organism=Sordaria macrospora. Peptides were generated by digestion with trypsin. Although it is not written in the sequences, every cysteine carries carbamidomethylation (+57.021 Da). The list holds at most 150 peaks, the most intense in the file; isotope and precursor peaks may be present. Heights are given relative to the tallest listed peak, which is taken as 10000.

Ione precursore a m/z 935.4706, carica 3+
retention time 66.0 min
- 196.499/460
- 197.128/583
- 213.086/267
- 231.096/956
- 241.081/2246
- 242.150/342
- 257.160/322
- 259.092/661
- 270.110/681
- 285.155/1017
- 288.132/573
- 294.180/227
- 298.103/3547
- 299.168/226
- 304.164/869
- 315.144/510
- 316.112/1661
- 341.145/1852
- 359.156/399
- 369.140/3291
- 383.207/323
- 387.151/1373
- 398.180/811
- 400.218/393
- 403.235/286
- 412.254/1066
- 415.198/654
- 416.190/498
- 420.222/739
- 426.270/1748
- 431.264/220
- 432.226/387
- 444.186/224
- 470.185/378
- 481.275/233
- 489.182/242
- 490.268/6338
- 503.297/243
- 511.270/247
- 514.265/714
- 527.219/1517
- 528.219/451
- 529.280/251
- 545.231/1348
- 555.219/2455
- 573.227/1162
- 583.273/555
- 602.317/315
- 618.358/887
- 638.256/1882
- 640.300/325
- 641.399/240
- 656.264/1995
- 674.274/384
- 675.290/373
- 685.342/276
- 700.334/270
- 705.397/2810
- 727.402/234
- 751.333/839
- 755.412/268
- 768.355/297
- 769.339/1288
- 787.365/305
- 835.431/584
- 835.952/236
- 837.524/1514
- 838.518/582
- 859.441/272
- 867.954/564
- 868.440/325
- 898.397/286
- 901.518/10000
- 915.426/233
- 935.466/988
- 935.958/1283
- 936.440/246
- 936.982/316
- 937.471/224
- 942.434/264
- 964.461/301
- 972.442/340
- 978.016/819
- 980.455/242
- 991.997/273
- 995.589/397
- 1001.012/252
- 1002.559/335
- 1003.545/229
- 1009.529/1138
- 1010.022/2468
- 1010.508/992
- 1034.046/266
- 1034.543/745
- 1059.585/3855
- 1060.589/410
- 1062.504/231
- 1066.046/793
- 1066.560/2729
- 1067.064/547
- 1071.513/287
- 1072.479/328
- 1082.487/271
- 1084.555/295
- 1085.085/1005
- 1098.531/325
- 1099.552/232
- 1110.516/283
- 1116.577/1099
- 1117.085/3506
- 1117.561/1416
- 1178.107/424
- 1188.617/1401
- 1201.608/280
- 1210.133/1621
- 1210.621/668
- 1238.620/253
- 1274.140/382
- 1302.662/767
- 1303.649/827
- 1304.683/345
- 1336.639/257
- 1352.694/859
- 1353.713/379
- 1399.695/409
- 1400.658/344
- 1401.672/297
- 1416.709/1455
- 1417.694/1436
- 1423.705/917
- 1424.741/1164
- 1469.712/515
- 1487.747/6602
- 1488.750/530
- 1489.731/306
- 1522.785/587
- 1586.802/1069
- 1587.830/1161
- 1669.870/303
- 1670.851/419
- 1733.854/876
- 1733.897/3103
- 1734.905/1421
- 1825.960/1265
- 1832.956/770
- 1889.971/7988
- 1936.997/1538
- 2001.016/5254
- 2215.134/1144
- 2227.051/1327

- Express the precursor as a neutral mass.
  2803.390 Da, from (m/z − 1.00728) × 3.

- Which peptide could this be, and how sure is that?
  EEGAWTIQGVFVANNEGTPVSKPM[+15.9949]VK (0.99)

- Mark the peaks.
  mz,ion
490.27,y4
618.36,y5
705.40,y6
901.52,y8
1002.56,y9
1059.59,y10
1188.62,y11
1302.66,y12
1416.71,y13
1487.75,y14
1586.80,y15
1733.90,y16
1832.96,y17
1889.97,y18
1009.53,y19^2+
1066.05,y20^2+
1116.58,y21^2+
259.09,b2
316.11,b3
387.15,b4
573.23,b5
674.27,b6
787.37,b7
915.43,b8
972.44,b9
1071.51,b10
426.27,y4-64
641.40,y6-64
995.59,y10-64
1399.70,y13-17
700.33,y13-17^2+
1469.71,y14-18
2001.02,y19-17
1001.01,y19-17^2+
2215.13,y21-17
241.08,b2-18
298.10,b3-18
369.14,b4-18
555.22,b5-18
656.26,b6-18
769.34,b7-18
898.40,b8-17
231.10,a2
359.16,a4
545.23,a5
935.47,prec^3+
197.13,internal PV
242.15,internal IQ
285.16,internal QGV
288.13,internal WT
299.17,internal IQG
304.16,internal GVF
315.14,internal GAW
400.22,internal TIQG
403.24,internal GVFV
412.25,internal PVSK
416.19,internal GAWT
432.23,internal QGVF
444.19,internal EGAW
1060.59,y10 isotope
1488.75,y14 isotope
1734.91,y16 isotope

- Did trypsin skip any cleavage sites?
  No missed sites.

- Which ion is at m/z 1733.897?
  That's y16 at m/z 1733.897, in other words the last 16 residues (FVANNEGTPVSKPMVK), charge 1+.

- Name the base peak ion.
  The signal at m/z 901.518 corresponds to y8, namely the last 8 residues (PVSKPMVK), charge 1+.